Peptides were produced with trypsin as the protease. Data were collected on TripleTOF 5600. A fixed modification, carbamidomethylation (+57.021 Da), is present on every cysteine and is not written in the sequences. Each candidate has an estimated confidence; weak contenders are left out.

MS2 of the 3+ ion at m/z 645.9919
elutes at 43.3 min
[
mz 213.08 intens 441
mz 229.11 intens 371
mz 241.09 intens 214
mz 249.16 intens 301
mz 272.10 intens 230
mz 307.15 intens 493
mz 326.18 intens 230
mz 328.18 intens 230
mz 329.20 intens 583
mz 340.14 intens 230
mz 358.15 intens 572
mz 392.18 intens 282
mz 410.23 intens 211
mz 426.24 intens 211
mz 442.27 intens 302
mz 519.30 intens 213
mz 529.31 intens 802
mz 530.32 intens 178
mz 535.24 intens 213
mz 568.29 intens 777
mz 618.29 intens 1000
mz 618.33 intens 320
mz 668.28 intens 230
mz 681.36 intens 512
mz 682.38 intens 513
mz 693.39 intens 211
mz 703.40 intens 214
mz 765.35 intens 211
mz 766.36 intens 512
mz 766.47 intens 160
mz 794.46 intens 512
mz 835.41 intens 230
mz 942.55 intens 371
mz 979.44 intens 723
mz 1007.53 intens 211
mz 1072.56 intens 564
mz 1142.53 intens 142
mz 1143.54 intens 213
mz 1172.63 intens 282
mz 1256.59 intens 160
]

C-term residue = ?
K = lysine.

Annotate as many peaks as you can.
307.15 -> y2+, 618.29 -> y5+, 765.35 -> y6+, 979.44 -> y8+, 1142.53 -> y9+, 358.15 -> b3+, 568.29 -> b5+, 681.36 -> b6+, 794.46 -> b7+, 1072.56 -> b9+, 340.14 -> b3-H2O+

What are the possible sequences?
HGYPLILYDVFPDVCK
Estimated confidence: 99%
Runners-up: n/a

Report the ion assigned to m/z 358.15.
The m/z 358.15 peak is b3+, meaning the first 3 residues (HGY), charge 1+.

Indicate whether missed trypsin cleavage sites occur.
No.

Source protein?
3-hydroxyisobutyrate dehydrogenase, mitochondrial (Hibadh, Q99L13), residues 60 to 75.